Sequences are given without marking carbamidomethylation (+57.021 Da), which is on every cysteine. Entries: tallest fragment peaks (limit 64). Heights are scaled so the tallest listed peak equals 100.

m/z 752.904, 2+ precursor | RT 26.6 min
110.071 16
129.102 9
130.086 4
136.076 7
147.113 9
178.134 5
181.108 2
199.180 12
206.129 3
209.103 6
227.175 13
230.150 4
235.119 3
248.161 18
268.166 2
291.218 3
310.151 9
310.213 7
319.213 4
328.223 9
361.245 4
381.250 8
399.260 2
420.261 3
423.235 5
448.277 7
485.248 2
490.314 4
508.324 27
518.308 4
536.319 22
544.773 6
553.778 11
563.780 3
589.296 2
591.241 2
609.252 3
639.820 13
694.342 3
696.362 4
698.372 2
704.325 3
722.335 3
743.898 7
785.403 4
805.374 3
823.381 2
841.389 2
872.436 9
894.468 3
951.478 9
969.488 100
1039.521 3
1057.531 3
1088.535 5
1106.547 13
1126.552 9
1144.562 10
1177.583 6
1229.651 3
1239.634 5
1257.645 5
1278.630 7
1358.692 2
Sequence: LLTAHPSSSYSLTK
Assignment confidence: 99%
Other contenders: none found
Elemental formula: C67H109N17O22; Theoretical neutral mass: 1503.7933 Da; Share of listed intensity explained: 91%
Peak assignments:
| m/z | ion |
|---|---|
| 110.071 | H immonium |
| 129.102 | y1-18 |
| 130.086 | y1-17 |
| 136.076 | Y immonium |
| 147.113 | y1 |
| 181.108 | int(AH-28) |
| 199.180 | a2 |
| 209.103 | int(AH) |
| 227.175 | b2 |
| 230.150 | y2-18 |
| 235.119 | int(HP) |
| 248.161 | y2 |
| 310.151 | int(TAH) |
| 310.213 | b3-18 |
| 328.223 | b3 |
| 361.245 | y3 |
| 381.250 | b4-18 |
| 399.260 | b4 |
| 423.235 | int(LTAH) |
| 448.277 | y4 |
| 485.248 | y9^2 |
| 508.324 | a5 |
| 518.308 | b5-18 |
| 536.319 | b5 |
| 544.773 | y10-18^2 |
| 553.778 | y10^2 |
| 563.780 | b11-18^2 |
| 589.296 | y11^2 |
| 609.252 | int(PSSSYS) |
| 639.820 | y12^2 |
| 696.362 | y13^2 |
| 698.372 | y6 |
| 743.898 | precursor-18^2 |
| 785.403 | y7 |
| 872.436 | y8 |
| 894.468 | b9 |
| 951.478 | y9-18 |
| 969.488 | y9 |
| 1039.521 | b10-18 |
| 1057.531 | b10 |
| 1088.535 | y10-18 |
| 1106.547 | y10 |
| 1126.552 | b11-18 |
| 1144.562 | b11 |
| 1177.583 | y11 |
| 1229.651 | a12 |
| 1239.634 | b12-18 |
| 1257.645 | b12 |
| 1278.630 | y12 |
| 1358.692 | b13 |

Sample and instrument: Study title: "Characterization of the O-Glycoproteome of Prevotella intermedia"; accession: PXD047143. Origin (species): Prevotella intermedia ATCC 25611 = DSM 20706. For digestion, trypsin was used. MS used: Orbitrap Fusion Lumos.